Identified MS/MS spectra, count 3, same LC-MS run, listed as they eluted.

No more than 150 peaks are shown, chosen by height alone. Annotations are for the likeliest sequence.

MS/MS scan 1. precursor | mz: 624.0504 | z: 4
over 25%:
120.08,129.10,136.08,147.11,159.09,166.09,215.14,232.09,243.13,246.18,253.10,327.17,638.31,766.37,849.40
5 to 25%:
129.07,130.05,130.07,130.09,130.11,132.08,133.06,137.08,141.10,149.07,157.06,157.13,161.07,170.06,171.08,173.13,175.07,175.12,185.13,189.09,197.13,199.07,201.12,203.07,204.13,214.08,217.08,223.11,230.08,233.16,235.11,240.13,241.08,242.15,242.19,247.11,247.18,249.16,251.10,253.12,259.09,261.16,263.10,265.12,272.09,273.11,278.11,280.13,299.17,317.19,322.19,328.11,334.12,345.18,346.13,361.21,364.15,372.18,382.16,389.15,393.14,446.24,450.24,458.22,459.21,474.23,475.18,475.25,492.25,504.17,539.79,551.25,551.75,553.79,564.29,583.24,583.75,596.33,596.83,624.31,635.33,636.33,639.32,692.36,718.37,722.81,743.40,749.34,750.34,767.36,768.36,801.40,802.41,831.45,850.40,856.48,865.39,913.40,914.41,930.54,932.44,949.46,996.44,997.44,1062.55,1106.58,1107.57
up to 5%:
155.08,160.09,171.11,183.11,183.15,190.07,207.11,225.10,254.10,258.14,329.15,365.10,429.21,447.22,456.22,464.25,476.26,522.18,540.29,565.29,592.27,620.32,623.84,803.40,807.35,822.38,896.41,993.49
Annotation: 147.11 [y1 +K], 246.18 [y2 +V], 361.21 [y3 +D], 475.25 [y4 +N], 638.31 [y5 +Y], 767.36 [y6 +E], 896.41 [y7 +E], 242.19 [b2 +LK], 743.40 [b6], 856.48 [b7 +I], 1106.58 [b9 +SY], 553.79 [b9 2+], 749.34 [b19 3+], 129.10 [y1-H2O], 130.09 [y1-NH3], 458.22 [y4-NH3], 136.08 [Imm-Y], 137.08 [Imm-Y iso1], 247.18 [y2 iso1], 476.26 [y4 iso1], 639.32 [y5 iso1], 768.36 [y6 iso1]
Sequence: LKEEKDISYISSDSEEYNDVK selected as M+2
Certainty: very strong, 99%
Molecular formula: C107H167N25O43
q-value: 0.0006
Source protein: GGDEF domain protein (TDE_1456, Q73MQ2)
Residues: 275-295

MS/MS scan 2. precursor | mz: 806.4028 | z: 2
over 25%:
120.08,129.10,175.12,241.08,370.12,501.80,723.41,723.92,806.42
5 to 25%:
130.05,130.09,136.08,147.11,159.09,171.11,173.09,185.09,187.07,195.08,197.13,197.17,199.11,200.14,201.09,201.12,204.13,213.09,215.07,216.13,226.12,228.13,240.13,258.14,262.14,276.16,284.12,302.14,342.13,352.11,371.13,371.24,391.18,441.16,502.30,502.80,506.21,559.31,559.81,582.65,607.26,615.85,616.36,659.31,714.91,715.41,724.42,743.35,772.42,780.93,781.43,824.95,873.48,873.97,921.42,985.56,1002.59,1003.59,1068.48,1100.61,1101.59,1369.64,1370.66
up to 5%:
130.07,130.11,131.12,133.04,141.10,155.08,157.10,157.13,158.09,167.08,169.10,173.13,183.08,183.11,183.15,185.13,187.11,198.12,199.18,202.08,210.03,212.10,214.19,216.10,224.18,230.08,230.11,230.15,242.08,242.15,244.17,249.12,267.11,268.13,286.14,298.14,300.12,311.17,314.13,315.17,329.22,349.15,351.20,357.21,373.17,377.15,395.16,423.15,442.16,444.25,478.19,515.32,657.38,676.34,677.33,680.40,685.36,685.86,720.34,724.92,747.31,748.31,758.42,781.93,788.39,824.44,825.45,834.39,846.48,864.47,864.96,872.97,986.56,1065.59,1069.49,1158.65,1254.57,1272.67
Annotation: 147.11 [y1 +K], 276.16 [y2 +E], 391.18 [y3 +D], 506.21 [y4 +D], 607.26 [y5 +T], 720.34 [y6 +L], 834.39 [y7 +N], 921.42 [y8 +S], 1068.48 [y9 +F], 1254.57 [y11 +SV], 357.21 [b3 +KID], 444.25 [b4 +S], 129.10 [y1-H2O], 130.09 [y1-NH3], 258.14 [y2-H2O], 373.17 [y3-H2O], 224.18 [b2-H2O], 214.19 [a2], 329.22 [a3], 120.08 [Imm-F], 1069.49 [y9 iso1]
Sequence: KIDSVFSNLTDDEK selected as M+1
Certainty: very strong, 99%
Molecular formula: C69H111N17O27
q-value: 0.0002
Source protein: Uncharacterized protein (TDE_2784, Q73IZ3)
Residues: 185-198

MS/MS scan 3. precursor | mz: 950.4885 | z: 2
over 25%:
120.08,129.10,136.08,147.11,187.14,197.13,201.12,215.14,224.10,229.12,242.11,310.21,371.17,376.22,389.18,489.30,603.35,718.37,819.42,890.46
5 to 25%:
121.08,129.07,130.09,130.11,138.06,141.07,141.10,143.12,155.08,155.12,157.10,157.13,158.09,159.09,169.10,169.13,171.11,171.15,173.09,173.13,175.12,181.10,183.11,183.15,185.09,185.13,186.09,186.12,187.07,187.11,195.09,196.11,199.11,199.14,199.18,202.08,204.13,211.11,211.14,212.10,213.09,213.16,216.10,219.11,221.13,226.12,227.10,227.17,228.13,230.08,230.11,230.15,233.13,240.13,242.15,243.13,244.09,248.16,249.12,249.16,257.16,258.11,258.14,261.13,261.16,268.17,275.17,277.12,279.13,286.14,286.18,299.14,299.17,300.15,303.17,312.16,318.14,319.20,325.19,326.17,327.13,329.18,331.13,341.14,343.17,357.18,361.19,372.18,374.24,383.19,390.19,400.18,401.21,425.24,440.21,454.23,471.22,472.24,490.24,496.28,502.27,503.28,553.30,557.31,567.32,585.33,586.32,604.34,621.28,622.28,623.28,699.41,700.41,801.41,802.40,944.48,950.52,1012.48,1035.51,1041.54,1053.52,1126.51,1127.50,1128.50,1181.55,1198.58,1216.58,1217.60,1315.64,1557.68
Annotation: 147.11 [y1 +K], 248.16 [y2 +T], 319.20 [y3 +A], 376.22 [y4 +G], 489.30 [y5 +L], 603.35 [y6 +N], 718.37 [y7 +N[Deamidated]], 819.42 [y8 +T], 890.46 [y9 +A], 1053.52 [y10 +Y], 1216.58 [y11 +Y], 1315.64 [y12 +V], 215.14 [b2 +LT], 129.10 [y1-H2O], 130.09 [y1-NH3], 230.15 [y2-H2O], 586.32 [y6-NH3], 801.41 [y8-H2O], 802.40 [y8-NH3], 1035.51 [y10-H2O], 1198.58 [y11-H2O], 197.13 [b2-H2O], 310.21 [b3-H2O], 496.28 [b5-H2O], 567.32 [b6-H2O], 187.14 [a2], 212.10 [internal GAT-H2O], 230.11 [internal GAT], 242.15 [internal LGA], 258.11 [internal ADA], 268.17 [internal TLA-H2O], 286.14 [internal DAV], 286.18 [internal TLA], 300.15 [internal LAD], 331.13 [internal TN[Deamidated]N], 357.18 [internal ADAV], 400.18 [internal N[Deamidated]NLG], 401.21 [internal TLAD], 136.08 [Imm-Y], 130.11 [y1-H2O iso1]
Sequence: LTLADAVYYATN[Deamidated]NLGATK
Certainty: strong, 95%
Molecular formula: C85H134N20O29
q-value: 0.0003
Source protein: Probable cytosol aminopeptidase (pepA, Q73QZ3)
Residues: 329-346

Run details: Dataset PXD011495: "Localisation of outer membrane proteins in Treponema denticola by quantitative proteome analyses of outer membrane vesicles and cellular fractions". The specimen is from Treponema denticola ATCC 35405. Recorded for this sample: strain: ATCC 35405. For digestion, trypsin was used. The experiment used Q Exactive as its mass spectrometer.